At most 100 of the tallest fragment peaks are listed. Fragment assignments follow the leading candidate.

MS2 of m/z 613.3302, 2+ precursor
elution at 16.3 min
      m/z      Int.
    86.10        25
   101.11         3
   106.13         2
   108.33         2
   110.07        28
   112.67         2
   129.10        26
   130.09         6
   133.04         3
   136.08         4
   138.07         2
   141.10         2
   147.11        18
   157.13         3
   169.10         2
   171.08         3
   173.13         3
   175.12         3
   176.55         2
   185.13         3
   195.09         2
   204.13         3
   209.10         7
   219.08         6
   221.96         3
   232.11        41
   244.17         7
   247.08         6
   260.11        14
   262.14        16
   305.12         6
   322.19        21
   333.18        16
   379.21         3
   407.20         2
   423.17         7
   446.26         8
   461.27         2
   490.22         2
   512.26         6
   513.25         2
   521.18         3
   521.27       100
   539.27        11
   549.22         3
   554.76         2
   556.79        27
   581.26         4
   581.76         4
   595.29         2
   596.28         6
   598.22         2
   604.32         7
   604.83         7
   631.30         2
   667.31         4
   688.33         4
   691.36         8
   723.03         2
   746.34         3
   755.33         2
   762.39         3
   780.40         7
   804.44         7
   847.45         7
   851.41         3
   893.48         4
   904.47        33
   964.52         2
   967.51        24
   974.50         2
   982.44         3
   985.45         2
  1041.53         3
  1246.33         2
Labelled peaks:
  147.11 y1
  262.14 y2
  333.18 y3
  446.26 y4
  847.45 y8
  904.47 y9
  1041.53 y10
  521.27 y10²⁺
  556.79 y11²⁺
  185.13 b2
  322.19 b3
  379.21 b4
  667.31 b7
  780.40 b8
  893.48 b9
  964.52 b10
  129.10 y1-H2O
  130.09 y1-NH3
  512.26 y10-H2O²⁺
  762.39 b8-H2O
  157.13 a2
  604.32 precursor-H2O²⁺
  195.09 internal HG
  209.10 internal AH
  86.10 immonium L/I
  101.11 immonium K
  110.07 immonium H
Suggested sequence: IAHGSNSIIADK
Confidence: confident
Also possible: n/a
Modified residues: none; Elemental formula: C52H88N16O18; Calculated mass: 1224.6463 Da; Mass error: -0.3 ppm; Explained intensity: 62%; Backbone bonds with an ion: 9 of 11; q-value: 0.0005; Organism: Psylliodes chrysocephalus; Observed mass: 1224.646 Da

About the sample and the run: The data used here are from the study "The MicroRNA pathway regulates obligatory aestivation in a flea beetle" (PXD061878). The specimen is from Psylliodes chrysocephalus. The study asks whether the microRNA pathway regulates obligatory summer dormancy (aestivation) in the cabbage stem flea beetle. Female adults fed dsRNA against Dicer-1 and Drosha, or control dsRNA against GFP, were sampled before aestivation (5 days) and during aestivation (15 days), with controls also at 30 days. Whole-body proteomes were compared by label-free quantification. Whole bodies of four females pooled, urea/thiourea extraction, chloroform/methanol precipitation, trypsin digestion in RapiGest, C18 StageTip cleanup; nano-LC reversed phase on Q Exactive HF, data-dependent top-10 HCD, label-free quantification in MaxQuant. Sample details: material: whole body, adult females (pool of 4). The digesting enzyme was trypsin. The fragmentation method was HCD.